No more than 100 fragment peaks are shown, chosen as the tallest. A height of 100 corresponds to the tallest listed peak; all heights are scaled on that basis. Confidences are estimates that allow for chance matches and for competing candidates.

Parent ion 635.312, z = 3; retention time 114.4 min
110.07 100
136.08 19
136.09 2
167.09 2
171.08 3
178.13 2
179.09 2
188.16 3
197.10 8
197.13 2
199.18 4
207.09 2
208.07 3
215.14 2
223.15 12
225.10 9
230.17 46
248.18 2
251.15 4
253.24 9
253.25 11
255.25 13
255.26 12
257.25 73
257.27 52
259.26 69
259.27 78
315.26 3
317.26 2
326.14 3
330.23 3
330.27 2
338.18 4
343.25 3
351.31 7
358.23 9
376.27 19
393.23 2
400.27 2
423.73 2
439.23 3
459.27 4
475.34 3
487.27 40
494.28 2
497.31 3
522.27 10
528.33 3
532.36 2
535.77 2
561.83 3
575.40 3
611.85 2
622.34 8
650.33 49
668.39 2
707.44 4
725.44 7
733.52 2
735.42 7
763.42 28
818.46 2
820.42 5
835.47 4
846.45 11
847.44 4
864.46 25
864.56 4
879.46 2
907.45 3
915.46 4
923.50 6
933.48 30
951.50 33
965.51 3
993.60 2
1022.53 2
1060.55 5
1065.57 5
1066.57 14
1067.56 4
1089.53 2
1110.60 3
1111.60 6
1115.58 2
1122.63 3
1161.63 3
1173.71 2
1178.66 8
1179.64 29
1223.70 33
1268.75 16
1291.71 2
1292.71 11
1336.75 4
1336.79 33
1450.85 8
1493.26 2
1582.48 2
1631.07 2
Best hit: no confident match
Precursor neutral mass: 1902.914 Da

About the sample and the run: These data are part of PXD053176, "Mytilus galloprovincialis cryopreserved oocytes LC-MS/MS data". Sample: Mytilus galloprovincialis. Sample conditions: material: oocytes; multiplexed conditions: seawater control, DMSO 1.5 M, ethylene glycol 1.5 M, each cryoprotectant with flash freezing or monitored slow freezing; fraction: 5. Digestion enzyme: trypsin. What were the spectra measured on? LTQ Orbitrap Elite.